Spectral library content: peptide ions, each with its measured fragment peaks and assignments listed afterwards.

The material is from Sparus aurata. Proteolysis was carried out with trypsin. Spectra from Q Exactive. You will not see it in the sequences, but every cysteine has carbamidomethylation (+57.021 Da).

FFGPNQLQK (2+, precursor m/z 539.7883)
120.080(100) = imm. F
86.097(64) = imm. L/I
267.148(35) = a2
129.102(30) = y1-H2O
784.427(22) = y7
84.081(20) = imm. K-NH3
110.071(18)
147.112(17) = y1
84.045(12) = imm. Q-NH3
136.075(12)
101.071(11) = imm. Q
130.086(11) = y1-NH3
175.118(10)
102.055(9)
147.076(8)
215.138(8)
187.107(7)
191.117(7)
159.091(7)
104.053(6)
364.206(6) = y6++
185.164(6)
197.128(6)
88.039(6)
295.142(6) = b2
201.122(6)
656.367(6)
199.179(5)
258.144(5) = y2-NH3
130.049(5)
727.406(5) = y6
127.086(5) = int(GP-CO)
250.117(5)
87.055(5) = imm. N
187.143(4)
373.206(4)
234.144(4)
155.081(4) = int(GP)
244.164(4)
173.128(4)
655.363(4)
803.384(4)
180.101(3)
169.133(3)
476.211(3)
226.117(3)
510.264(3)
169.096(3)
931.494(3) = y8
275.170(3) = y2
115.086(3)
388.253(3) = y3
629.316(3)
340.160(3) = int(PNQ)
867.382(3)
498.276(3)
212.102(3) = int(PN)
397.180(3) = int(GPNQ)
507.253(3)
130.064(3)
89.071(3)
227.174(3)
318.091(3)
213.086(3)
Est. probability: 99%